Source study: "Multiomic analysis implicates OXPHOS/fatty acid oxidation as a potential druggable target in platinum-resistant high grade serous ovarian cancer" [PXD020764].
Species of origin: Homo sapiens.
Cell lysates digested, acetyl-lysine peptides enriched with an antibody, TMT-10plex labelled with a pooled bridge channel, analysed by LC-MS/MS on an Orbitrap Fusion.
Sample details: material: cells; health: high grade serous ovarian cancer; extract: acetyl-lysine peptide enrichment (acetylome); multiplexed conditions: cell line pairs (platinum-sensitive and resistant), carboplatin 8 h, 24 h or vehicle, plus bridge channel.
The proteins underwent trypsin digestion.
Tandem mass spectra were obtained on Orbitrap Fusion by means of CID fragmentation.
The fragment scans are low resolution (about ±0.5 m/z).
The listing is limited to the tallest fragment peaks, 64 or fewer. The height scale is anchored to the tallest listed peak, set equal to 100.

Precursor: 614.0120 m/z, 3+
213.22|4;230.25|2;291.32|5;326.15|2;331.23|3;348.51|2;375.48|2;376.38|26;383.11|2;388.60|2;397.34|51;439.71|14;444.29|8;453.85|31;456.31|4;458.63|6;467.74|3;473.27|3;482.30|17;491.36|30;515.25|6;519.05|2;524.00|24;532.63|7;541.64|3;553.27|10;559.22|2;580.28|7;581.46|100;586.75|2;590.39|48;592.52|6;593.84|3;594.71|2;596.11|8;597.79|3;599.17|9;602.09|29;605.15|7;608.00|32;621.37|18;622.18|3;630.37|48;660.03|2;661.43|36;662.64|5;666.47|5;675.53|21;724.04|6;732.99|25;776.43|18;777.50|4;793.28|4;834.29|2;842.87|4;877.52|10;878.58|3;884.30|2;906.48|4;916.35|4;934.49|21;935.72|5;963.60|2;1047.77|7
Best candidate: (+229.16)-TLHPDLGTDK(+42.01)DK(+229.16)
Estimated confidence: 0.99
Not ruled out: n/a
Modified residues: a TMT 6/10/11-plex tag on the N-terminus, acetylation on K10 and a TMT 6/10/11-plex tag on K12
Elemental formula: C75[13C]8H136N18[15N]2O26
Theoretical neutral mass: 1839.0144 Da
Error: -0.1 ppm
Bonds covered: 10 of 11
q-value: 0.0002
Protein: L-lactate dehydrogenase A chain (LDHA, P00338)
Organism: Homo sapiens
Interpreted peaks:
331.23: b1
376.38: y1
397.34: b5(2+)
439.71: y5(2+)
444.29: b2
453.85: b6(2+)
467.74: y6(2+)
482.30: b7(2+)
491.36: y2
524.00: b8-H2O(2+)
553.27: a3
581.46: b3
590.39: b9(2+)
608.00: precursor-H2O(3+)
621.37: y9-H2O(2+)
630.37: y9(2+)
661.43: y3
675.53: b10(2+)
732.99: b11(2+)
776.43: y4
777.50: y4 isotope
877.52: y5
878.58: y5 isotope
906.48: b6
934.49: y6
963.60: b7
1047.77: y7